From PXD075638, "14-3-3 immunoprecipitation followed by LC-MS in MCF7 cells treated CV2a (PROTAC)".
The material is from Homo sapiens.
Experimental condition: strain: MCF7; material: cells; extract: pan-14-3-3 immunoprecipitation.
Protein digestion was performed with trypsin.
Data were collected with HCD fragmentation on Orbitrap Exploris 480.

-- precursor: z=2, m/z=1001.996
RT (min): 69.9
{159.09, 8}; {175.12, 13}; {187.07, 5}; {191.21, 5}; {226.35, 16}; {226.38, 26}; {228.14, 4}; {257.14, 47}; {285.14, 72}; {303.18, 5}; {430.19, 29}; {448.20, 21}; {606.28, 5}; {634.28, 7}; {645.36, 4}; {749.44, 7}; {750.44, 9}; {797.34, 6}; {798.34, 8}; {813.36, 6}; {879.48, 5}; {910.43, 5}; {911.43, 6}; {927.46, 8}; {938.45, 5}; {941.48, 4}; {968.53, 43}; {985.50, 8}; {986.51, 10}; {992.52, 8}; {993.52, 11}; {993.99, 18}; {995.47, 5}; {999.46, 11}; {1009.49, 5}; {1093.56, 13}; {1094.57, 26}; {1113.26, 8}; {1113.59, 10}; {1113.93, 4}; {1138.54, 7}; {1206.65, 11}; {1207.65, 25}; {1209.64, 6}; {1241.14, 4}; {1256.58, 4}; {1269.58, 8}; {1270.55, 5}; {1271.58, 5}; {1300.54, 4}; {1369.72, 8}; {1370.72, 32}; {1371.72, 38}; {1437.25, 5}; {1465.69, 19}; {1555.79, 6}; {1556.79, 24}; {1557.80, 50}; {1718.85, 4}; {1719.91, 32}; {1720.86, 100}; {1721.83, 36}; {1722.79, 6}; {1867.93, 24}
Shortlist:
  HFYWYLTNEGIQYLR | high
Modified residues: none; Molecular formula: C97H131N23O24; Matched intensity: 28%; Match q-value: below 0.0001; Protein match: Small ribosomal subunit protein eS10 (RPS10, P46783); Protein positions: 66-80; Protein's organism: Homo sapiens
Labelled peaks:
{159.09, 8} [immonium W]; {175.12, 13} [y1]; {187.07, 5} [unknown]; {191.21, 5} [unknown]; {226.35, 16} [unknown]; {226.38, 26} [unknown]; {228.14, 4} [unknown]; {257.14, 47} [a2]; {285.14, 72} [b2]; {303.18, 5} [unknown]; {430.19, 29} [b3-H2O]; {448.20, 21} [b3]; {606.28, 5} [a4]; {634.28, 7} [b4]; {645.36, 4} [unknown]; {749.44, 7} [y6]; {750.44, 9} [unknown]; {797.34, 6} [b5]; {798.34, 8} [unknown]; {813.36, 6} [unknown]; {879.48, 5} [unknown]; {910.43, 5} [b6]; {911.43, 6} [unknown]; {927.46, 8} [unknown]; {938.45, 5} [unknown]; {941.48, 4} [unknown]; {968.53, 43} [unknown]; {985.50, 8} [unknown]; {986.51, 10} [unknown]; {992.52, 8} [y8]; {993.52, 11} [unknown]; {993.99, 18} [unknown]; {995.47, 5} [unknown]; {999.46, 11} [unknown]; {1009.49, 5} [unknown]; {1093.56, 13} [y9]; {1094.57, 26} [unknown]; {1113.26, 8} [unknown]; {1113.59, 10} [unknown]; {1113.93, 4} [unknown]; {1138.54, 7} [unknown]; {1206.65, 11} [y10]; {1207.65, 25} [unknown]; {1209.64, 6} [unknown]; {1241.14, 4} [unknown]; {1256.58, 4} [unknown]; {1269.58, 8} [unknown]; {1270.55, 5} [unknown]; {1271.58, 5} [unknown]; {1300.54, 4} [unknown]; {1369.72, 8} [y11]; {1370.72, 32} [unknown]; {1371.72, 38} [unknown]; {1437.25, 5} [unknown]; {1465.69, 19} [unknown]; {1555.79, 6} [y12]; {1556.79, 24} [unknown]; {1557.80, 50} [unknown]; {1718.85, 4} [y13]; {1719.91, 32} [unknown]; {1720.86, 100} [unknown]; {1721.83, 36} [unknown]; {1722.79, 6} [unknown]; {1867.93, 24} [unknown]